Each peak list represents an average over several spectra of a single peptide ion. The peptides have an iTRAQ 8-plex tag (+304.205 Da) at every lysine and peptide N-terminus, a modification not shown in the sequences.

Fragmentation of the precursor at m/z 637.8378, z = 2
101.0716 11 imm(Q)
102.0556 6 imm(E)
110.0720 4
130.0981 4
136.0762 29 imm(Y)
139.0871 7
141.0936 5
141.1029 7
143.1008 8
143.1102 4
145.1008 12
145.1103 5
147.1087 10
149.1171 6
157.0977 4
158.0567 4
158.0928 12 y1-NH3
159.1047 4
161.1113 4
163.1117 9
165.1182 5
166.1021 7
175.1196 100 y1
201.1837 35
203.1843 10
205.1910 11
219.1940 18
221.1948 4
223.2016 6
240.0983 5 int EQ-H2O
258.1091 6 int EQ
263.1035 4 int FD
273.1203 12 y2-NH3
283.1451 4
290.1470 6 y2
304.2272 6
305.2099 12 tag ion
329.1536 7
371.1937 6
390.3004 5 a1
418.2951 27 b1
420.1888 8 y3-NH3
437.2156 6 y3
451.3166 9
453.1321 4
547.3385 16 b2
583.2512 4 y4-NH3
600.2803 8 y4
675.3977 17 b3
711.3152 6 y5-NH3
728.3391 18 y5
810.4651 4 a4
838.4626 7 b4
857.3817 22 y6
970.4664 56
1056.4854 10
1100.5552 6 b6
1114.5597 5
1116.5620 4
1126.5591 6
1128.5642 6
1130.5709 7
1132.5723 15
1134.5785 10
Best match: LEQYFDR
Chance of being right: 0.99
Alternatives: n/a
Modifications: only the fixed ones; Elemental formula: C51[13C]7H87N14[15N]O17; Calculated monoisotopic mass: 1273.6610 Da; Backbone bonds with an ion: 6 of 6; Species: Escherichia coli

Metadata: organism=Escherichia coli. Which fragmentation method? HCD.